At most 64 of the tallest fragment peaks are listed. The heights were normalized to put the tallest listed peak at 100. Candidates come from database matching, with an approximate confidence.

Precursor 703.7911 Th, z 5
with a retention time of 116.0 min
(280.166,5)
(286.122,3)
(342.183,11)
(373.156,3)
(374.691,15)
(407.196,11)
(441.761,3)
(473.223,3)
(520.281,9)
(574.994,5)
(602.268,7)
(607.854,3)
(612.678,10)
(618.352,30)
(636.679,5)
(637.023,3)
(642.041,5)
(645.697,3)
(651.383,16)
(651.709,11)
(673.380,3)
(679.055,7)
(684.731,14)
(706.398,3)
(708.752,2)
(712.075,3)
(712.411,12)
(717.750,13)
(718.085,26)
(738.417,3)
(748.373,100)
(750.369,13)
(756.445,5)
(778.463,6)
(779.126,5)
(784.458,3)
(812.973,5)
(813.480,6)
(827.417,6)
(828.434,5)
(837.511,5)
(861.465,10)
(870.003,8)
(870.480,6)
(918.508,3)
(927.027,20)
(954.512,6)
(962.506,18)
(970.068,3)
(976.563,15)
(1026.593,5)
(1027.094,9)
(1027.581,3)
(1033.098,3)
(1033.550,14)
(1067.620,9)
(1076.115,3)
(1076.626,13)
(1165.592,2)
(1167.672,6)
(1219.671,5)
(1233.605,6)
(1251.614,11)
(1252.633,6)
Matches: {"AKPPLPAHVGLFGKPTVINNVLSMATIPMIMEK": "90%"}
Chemical formula: C161H268N40O41S3 | Theoretical neutral mass: 3513.9278 Da | Matched intensity: 52% | Bonds covered: 10 of 32 | Stretches of unproven order: A1-N20, P28-M29, M31-K33
Assignments: 280.166 is b3-NH3, 342.183 is internal-IPM, 374.691 is y6(2+), 407.196 is y3, 473.223 is internal-PMIM, 520.281 is y4, 602.268 is internal-PMIME, 684.731 is b20(3+), 717.750 is b21(3+), 718.085 is b21(3+) isotope, 748.373 is y6, 784.458 is b23(3+), 861.465 is y7, 962.506 is y8, 1026.593 is b20(2+), 1027.094 is b20(2+) isotope, 1033.550 is y9, 1067.620 is b21-NH3(2+), 1167.672 is b23-NH3(2+), 1233.605 is y11-H2O, 1251.614 is y11

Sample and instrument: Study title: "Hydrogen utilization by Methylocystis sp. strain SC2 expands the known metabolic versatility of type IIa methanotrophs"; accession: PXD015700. The specimen is from Methylocystis hydrogenophila. For digestion, trypsin was used. The instrument was Q Exactive.